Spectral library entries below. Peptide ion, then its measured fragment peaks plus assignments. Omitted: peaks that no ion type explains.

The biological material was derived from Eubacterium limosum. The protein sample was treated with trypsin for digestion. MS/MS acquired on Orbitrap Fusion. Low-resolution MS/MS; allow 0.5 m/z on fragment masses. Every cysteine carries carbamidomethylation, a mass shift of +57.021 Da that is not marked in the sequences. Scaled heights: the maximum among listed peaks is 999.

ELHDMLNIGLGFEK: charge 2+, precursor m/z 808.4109
480.3 45 y4
650.5 185 y6
687.7 620 y12++
739.5 94 b6
744.4 100 y13++
763.3 89 y7
799.6 999 precursor-H2O++
835.5 47 b7-H2O
860.4 40 y8-NH3
877.5 164 y8
878.4 30 y8 isotope
948.5 61 b8-H2O
966.6 69 b8
990.7 67 y9
1121.6 45 y10
1236.7 133 y11
1237.8 66 y11 isotope
ID confidence: 99%

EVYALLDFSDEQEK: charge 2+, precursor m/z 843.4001
445.3 176 b4-H2O
463.2 180 b4
533.4 77 y4
558.4 205 b5-H2O
576.4 302 b5
577.4 141 b5 isotope
648.4 644 y5
661.5 81 a6
689.5 333 b6
690.5 169 b6 isotope
718.4 86 y6-NH3
729.7 457 y12++
735.4 650 y6
736.4 189 y6 isotope
786.6 89 b7-H2O
804.5 375 b7
805.5 83 b7 isotope
834.8 389 precursor-H2O++
882.4 337 y7
883.3 147 y7 isotope
933.6 86 b8-H2O
951.6 229 b8
997.5 999 y8
998.5 544 y8 isotope
1038.6 256 b9
1039.6 81 b9 isotope
1110.7 869 y9
1111.6 263 y9 isotope
1223.6 217 y10
1224.8 145 y10 isotope
1282.7 144 b11
1283.8 109 b11 isotope
1294.6 98 y11
1295.7 92 y11 isotope
1410.7 159 b12
1411.7 112 b12 isotope
1457.7 109 y12
1521.8 142 b13-H2O
ID confidence: 99%

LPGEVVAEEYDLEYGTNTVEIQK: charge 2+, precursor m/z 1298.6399
517.4 204 y4
595.4 149 b6
717.3 130 y6
795.4 210 b8
831.4 199 y7
924.4 163 b9
925.5 107 b9 isotope
932.6 101 y8
989.4 959 y9
990.6 422 y9 isotope
1087.5 139 b10
1152.5 999 y10
1153.5 622 y10 isotope
1202.5 393 b11
1203.6 325 b11 isotope
1263.5 115 y11-H2O
1264.6 112 y11-H2O isotope
1281.7 835 y11
1282.6 329 y11 isotope
1394.6 418 y12
1395.7 380 y12 isotope
1444.5 378 b13
1445.6 409 b13 isotope
1509.6 277 y13
1607.6 453 b14
1608.7 338 b14 isotope
1672.7 563 y14
1673.7 542 y14 isotope
1747.8 97 b16-H2O
1765.7 97 b16
1801.7 311 y15
1802.7 323 y15 isotope
1930.8 212 y16
1931.7 167 y16 isotope
ID confidence: 99%

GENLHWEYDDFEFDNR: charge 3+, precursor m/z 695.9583
289.1 276 y2
404.3 220 y3
551.3 932 y4 or b5
610.8 135 y9++
621.3 143 b10-H2O++
675.4 268 y10++
680.3 739 y5
703.9 385 b11++
759.4 204 b12-H2O++ or y11-H2O++
768.4 999 y11++ or b12++
827.2 269 y6
841.9 180 b13++
899.3 186 b14++
1029.4 194 b8
1057.3 139 y8
ID confidence: 99%

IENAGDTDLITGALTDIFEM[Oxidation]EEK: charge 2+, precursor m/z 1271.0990
828.2 222 y6
911.4 274 b9-H2O
929.3 237 b9
941.4 321 y7
1056.4 220 y8
1057.5 359 y19++
1150.1 261 y21++
1157.5 734 y9
1158.4 182 y9 isotope
1253.5 472 y10-NH3 or b13-H2O
1262.1 999 precursor-H2O++
1341.7 287 y11
1384.7 256 b14
1398.7 446 y12
1399.7 283 y12 isotope
1499.7 738 y13
1600.8 295 b16
1612.8 475 y14
1613.6 248 y14 isotope
1725.8 300 y15
1726.9 259 y15 isotope
ID confidence: 99%